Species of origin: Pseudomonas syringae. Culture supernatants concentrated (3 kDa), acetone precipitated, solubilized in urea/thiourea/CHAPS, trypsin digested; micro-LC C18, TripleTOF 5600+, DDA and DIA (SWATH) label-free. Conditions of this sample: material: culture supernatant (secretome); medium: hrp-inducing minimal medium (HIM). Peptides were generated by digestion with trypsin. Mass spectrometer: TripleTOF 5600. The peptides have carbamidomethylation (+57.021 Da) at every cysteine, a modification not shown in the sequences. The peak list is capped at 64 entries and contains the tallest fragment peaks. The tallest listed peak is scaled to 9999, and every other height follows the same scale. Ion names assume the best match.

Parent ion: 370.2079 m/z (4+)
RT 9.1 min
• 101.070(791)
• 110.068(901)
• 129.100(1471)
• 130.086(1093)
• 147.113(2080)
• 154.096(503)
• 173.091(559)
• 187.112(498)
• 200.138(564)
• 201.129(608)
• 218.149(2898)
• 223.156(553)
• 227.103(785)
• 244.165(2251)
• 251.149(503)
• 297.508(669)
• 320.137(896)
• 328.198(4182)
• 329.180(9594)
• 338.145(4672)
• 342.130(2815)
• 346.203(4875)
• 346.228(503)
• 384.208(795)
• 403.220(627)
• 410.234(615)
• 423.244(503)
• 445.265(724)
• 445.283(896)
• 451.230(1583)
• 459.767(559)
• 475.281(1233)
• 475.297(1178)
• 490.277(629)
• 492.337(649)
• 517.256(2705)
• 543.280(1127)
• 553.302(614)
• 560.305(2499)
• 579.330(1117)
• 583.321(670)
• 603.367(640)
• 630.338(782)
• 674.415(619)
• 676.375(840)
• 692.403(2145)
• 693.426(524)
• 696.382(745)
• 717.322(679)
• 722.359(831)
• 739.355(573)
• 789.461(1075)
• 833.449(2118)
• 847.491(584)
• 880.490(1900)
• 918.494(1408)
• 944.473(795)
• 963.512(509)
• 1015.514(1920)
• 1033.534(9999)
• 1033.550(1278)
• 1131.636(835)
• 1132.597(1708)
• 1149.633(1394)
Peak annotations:
101.070 imm. Q
130.086 y1-NH3
147.113 y1
173.091 a2
200.138 y2-H2O
218.149 y2
223.156 HI-CO internal
227.103 PE internal
251.149 HI internal
320.137 b3-H2O
328.198 y3-H2O
329.180 y3-NH3
338.145 b3
342.130 PED internal
346.203 y3
445.283 y4
451.230 b4
543.280 y5-NH3
560.305 y5
579.330 b5
692.403 b6
789.461 b7
918.494 b8
1015.514 b9-H2O
1033.534 b9
1132.597 b10
Leading candidate: AEHIKLPEDVQAK
Confidence in the match: 0.99
Elemental formula: C65H108N18O21
Calculated monoisotopic mass: 1476.7936 Da
Mass error: +6.0 ppm
Bond coverage: 10 of 12
Measured neutral mass: 1476.802 Da
Stretches of unproven order: A1-H3